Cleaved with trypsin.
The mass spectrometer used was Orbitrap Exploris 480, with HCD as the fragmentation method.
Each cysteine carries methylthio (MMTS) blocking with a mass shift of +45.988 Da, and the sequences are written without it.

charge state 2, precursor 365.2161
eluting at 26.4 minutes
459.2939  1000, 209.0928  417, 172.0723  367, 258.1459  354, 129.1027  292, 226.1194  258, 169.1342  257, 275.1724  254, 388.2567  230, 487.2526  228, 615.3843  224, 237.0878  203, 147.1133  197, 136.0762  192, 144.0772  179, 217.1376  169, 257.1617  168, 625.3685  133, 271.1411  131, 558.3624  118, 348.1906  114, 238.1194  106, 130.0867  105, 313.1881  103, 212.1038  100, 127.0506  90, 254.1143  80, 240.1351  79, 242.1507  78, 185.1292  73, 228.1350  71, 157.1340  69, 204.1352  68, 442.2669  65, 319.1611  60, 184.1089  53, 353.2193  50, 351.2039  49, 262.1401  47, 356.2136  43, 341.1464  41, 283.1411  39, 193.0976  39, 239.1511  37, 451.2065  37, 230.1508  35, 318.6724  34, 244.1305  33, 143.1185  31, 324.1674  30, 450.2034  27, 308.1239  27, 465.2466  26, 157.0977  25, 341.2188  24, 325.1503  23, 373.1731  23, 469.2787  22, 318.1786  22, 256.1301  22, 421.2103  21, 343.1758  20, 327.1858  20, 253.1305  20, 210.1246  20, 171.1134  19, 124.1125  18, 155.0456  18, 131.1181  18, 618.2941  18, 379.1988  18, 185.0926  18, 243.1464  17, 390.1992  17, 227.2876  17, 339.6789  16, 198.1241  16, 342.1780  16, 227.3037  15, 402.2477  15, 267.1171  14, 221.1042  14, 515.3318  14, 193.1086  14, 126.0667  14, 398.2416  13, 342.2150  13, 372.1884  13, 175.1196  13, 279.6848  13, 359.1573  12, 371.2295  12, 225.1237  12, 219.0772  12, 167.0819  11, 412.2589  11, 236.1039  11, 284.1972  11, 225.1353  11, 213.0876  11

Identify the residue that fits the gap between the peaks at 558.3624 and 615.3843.
gap=57.0219; residue=glycine (G); residue mass=57.0215

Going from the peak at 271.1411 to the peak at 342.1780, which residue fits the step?
Difference 71.0369, in line with alanine (A) (residue mass 71.0371).

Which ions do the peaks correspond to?
147.1133 y1+; 275.1724 y2+; 388.2567 y3+; 459.2939 y4+; 230.1508 y4++; 558.3624 y5+; 279.6848 y5++; 615.3843 y6+; 172.0723 b2+; 271.1411 b3+; 342.1780 b4+; 129.1027 y1-H2O+; 130.0867 y1-NH3+; 257.1617 y2-H2O+; 258.1459 y2-NH3+; 371.2295 y3-NH3+; 442.2669 y4-NH3+; 155.0456 b2-NH3+; 253.1305 b3-H2O+; 254.1143 b3-NH3+; 324.1674 b4-H2O+; 325.1503 b4-NH3+; 144.0772 a2+; 243.1464 a3+; 356.2136 prec-H2O++; 143.1185 int VA-CO; 157.0977 int GV; 157.1340 int AL-CO; 171.1134 int VA; 185.1292 int AL; 228.1350 int GVA; 242.1507 int LQ; 284.1972 int VAL; 313.1881 int ALQ; 341.2188 int GVAL; 412.2589 int VALQ

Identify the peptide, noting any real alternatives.
NGVALQK - firm

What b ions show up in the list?
b2, b3 and b4.

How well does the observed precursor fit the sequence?
The calculated m/z is 365.2163, so the error is -0.6 ppm.